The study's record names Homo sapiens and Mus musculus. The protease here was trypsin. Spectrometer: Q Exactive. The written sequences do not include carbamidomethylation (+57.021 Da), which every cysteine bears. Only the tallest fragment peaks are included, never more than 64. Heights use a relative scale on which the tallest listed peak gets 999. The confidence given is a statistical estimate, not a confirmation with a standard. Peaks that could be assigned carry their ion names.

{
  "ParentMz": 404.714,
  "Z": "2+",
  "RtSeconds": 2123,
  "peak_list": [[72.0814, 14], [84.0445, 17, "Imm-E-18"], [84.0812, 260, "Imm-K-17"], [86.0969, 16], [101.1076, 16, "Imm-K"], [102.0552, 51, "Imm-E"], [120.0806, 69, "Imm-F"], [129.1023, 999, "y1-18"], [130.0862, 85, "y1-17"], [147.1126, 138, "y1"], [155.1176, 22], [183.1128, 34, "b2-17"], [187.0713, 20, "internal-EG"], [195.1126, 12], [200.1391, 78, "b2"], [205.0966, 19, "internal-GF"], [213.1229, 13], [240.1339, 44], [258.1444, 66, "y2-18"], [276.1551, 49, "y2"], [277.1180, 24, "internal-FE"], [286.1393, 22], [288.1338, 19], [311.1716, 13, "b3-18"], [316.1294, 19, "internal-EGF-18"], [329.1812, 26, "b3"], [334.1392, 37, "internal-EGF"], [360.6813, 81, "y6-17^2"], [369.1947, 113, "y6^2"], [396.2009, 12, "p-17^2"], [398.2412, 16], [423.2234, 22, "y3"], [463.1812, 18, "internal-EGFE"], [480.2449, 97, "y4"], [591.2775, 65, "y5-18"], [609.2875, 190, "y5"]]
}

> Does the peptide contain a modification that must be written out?
Negative.

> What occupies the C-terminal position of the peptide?
K = lysine.

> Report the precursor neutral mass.
Multiplying (m/z − 1.00728) by 2 gives a neutral mass of 807.413 Da.

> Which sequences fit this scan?
AKEGFEK, almost certain, 99%

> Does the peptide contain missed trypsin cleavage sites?
The count is 1, after K2.